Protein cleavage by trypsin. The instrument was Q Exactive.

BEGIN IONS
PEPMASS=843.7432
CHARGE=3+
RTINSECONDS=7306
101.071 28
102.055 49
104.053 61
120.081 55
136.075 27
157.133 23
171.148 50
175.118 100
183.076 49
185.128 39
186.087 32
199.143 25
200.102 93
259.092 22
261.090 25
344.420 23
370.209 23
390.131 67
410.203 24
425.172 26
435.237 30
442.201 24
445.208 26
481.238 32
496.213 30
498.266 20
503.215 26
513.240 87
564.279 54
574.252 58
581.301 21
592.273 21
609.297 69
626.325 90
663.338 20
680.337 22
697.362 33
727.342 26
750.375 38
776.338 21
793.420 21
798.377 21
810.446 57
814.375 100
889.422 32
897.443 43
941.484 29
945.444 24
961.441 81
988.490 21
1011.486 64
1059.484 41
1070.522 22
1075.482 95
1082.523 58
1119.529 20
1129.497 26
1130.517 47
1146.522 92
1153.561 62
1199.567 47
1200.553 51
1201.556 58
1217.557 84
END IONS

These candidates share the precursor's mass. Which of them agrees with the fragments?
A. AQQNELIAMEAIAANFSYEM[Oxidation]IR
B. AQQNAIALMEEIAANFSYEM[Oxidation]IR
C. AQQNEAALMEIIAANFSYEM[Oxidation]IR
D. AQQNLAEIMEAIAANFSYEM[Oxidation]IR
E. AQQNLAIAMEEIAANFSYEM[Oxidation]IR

Result: B, AQQNAIALMEEIAANFSYEM[Oxidation]IR. Matches among the b and y ions: 12 for A, 18 for B, 12 for C, 13 for D and 16 for E.

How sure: 99%
Labelled peaks:
101.071: Imm-Q
102.055: Imm-E
104.053: Imm-M
120.081: Imm-F
136.075: Imm-Y
157.133: int. AI-CO
175.118: y1
183.076: b2-NH3
185.128: int. AI
186.087: int. NA
200.102: b2
259.092: int. EE
261.090: int. ME
370.209: int. NAIA
390.131: int. MEE
425.172: b4-NH3
435.237: y3
442.201: b4
445.208: int. ALME
496.213: b5-NH3
503.215: int. LMEE
513.240: b5
564.279: y4
609.297: b6-NH3
626.325: b6
680.337: b7-NH3
697.362: b7
727.342: y5
750.375: y6-CH4SO
793.420: b8-NH3
810.446: b8
814.375: y6
897.443: y7-CH4SO
941.484: b9
961.441: y7
1011.486: y8-CH4SO
1070.522: b10
1075.482: y8
1082.523: y9-CH4SO
1129.497: y9-NH3
1146.522: y9
1153.561: y10-CH4SO
1199.567: b11
1217.557: y10